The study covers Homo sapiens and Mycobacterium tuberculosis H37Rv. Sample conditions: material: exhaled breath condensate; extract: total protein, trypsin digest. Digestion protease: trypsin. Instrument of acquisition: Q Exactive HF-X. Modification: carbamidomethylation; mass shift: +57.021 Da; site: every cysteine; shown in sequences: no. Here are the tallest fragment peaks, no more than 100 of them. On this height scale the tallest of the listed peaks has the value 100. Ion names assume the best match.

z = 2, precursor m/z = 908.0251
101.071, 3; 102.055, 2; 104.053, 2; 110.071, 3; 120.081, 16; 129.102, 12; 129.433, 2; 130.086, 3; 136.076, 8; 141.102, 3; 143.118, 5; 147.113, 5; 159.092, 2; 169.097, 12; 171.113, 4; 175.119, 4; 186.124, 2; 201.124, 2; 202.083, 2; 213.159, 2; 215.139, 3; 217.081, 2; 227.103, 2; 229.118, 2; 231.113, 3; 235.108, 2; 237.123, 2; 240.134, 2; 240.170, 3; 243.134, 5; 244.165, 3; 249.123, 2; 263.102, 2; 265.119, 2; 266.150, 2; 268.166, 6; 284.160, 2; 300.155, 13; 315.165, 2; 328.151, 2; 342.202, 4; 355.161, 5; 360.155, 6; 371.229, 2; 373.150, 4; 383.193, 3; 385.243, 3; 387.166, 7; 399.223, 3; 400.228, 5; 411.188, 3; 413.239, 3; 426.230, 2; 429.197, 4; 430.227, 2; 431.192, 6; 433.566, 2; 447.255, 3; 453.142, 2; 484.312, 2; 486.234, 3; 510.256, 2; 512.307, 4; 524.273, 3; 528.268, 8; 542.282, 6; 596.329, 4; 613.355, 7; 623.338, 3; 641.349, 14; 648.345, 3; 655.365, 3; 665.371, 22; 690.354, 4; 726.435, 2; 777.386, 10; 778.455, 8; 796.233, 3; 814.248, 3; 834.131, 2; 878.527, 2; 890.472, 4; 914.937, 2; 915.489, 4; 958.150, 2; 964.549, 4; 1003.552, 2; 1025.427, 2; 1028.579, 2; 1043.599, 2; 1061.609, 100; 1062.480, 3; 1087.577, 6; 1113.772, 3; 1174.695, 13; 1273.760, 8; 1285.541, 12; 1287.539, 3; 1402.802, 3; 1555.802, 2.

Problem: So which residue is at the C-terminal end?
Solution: R = arginine.

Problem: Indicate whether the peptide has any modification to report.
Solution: The answer is no.

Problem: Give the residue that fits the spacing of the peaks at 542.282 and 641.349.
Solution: The separation is 99.067, consistent with valine (V) at residue mass 99.068.

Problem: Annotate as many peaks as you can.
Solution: y1 (175.119) | y4 (400.228) | y7 (665.371) | y8 (778.455) | y10 (964.549) | y11 (1061.609) | y12 (1174.695) | y13 (1273.760) | y14 (1402.802) | b2 (243.134) | b3 (300.155) | b4 (413.239) | b5 (542.282) | b6 (641.349) | y7-NH3 (648.345) | y11-H2O (1043.599) | b5-H2O (524.273) | b6-H2O (623.338) | a2 (215.139) | a4 (385.243) | a6 (613.355) | int. PA-CO (141.102) | int. GL-CO (143.118) | int. PA (169.097) | int. GL (171.113) | int. EV-CO (201.124) | int. VI (213.159) | int. EV (229.118) | int. APA (240.134) | int. PPA (266.150) | int. PSV (284.160) | int. LEV (342.202) | int. GLEV (399.223) | int. EGLE (429.197) | immonium E (102.055)

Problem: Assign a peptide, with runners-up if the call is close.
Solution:
- LEGLEVIPSVLPPAPAGR (99%)
Likely also present: DFPAVPYSGWDFNDGK [z=2] - y1 (147.113) | b2 (263.102) | b3 (360.155) | b4 (431.192) | y9 (1025.427) | y11 (1285.541)